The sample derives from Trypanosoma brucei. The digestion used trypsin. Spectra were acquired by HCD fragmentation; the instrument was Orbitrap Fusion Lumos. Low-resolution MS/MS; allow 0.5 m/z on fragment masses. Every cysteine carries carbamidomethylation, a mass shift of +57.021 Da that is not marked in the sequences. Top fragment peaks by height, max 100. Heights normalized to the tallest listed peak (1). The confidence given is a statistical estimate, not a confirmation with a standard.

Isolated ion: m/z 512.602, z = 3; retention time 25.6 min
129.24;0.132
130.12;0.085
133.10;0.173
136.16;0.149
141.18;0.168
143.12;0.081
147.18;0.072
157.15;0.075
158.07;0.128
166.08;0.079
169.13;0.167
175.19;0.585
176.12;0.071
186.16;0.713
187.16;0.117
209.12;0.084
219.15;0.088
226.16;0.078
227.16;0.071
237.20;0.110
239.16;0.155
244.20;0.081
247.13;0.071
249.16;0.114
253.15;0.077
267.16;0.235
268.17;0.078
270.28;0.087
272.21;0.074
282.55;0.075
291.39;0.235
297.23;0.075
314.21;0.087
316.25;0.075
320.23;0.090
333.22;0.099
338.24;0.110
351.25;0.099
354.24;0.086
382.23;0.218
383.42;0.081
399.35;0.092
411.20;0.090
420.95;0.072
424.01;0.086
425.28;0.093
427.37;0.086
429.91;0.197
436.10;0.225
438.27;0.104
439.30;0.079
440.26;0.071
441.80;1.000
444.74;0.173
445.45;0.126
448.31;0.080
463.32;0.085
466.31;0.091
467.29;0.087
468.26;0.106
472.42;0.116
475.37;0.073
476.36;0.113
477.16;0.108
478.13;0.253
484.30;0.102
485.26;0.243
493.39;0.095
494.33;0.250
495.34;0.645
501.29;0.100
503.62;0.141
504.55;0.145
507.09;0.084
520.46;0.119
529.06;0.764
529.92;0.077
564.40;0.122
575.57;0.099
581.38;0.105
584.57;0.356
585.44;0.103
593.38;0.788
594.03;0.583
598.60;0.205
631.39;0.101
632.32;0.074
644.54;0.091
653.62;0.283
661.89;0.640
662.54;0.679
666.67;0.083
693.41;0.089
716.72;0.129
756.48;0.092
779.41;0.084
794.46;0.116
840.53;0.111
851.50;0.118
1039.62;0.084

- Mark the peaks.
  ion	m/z
y1 +R	175.19
y2++ +R	166.08
y4 +HL	581.38
y7++ +QFE	493.39
y8++ +A	529.06
y9++ +E	593.38
y10++ +H	661.89
y10+++	441.80
b3 +NVH	351.25
b8++	478.13
y1-H2O	157.15
y2-NH3	314.21
y5-NH3	693.41
b3-H2O	333.22
a2	186.16

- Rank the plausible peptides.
  - NVHEAQFEHLRR 0.99

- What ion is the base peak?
  The peak at m/z 441.80 comes from y10+++, that is, the last 10 residues (HEAQFEHLRR), charge 3+.

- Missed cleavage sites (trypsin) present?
  1 missed: after R11.

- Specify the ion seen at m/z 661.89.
  The annotation at m/z 661.89 is y10++, which stands for the last 10 residues (HEAQFEHLRR), charge 2+.